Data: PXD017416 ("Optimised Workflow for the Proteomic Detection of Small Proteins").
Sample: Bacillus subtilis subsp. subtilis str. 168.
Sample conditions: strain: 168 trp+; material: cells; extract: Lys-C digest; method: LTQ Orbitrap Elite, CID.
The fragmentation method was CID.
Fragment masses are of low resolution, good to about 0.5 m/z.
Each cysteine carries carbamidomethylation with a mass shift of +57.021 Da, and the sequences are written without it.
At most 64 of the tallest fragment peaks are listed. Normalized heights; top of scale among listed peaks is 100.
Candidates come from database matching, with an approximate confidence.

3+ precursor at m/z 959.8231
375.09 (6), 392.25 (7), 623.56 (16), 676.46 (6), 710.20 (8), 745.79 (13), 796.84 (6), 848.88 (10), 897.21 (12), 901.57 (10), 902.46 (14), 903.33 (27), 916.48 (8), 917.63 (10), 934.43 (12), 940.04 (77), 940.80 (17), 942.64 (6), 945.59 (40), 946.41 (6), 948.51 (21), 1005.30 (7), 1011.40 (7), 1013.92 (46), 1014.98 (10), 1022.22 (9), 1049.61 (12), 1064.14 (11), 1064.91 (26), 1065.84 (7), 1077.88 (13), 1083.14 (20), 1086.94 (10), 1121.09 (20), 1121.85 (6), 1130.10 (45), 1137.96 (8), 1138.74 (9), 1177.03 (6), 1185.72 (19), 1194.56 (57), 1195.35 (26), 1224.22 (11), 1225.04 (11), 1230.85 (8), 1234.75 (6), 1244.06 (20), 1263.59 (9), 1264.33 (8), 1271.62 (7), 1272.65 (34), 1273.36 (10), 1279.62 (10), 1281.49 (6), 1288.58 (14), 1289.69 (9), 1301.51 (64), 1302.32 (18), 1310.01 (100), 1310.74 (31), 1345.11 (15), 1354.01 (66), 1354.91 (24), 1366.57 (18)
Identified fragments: 392.25 b3+; 623.56 y10++; 710.20 b12++; 942.64 b16-H2O++; 1022.22 y17++; 1086.94 b18++; 1194.56 y20++; 1234.75 y21-H2O++; 1272.65 y22++ or b11-H2O+; 1310.01 b22++; 1354.01 y23++; 1366.57 b23++
First choice: [+43.0058]-QYGVESQEVLNQVDRLNRMISDLK - 0.35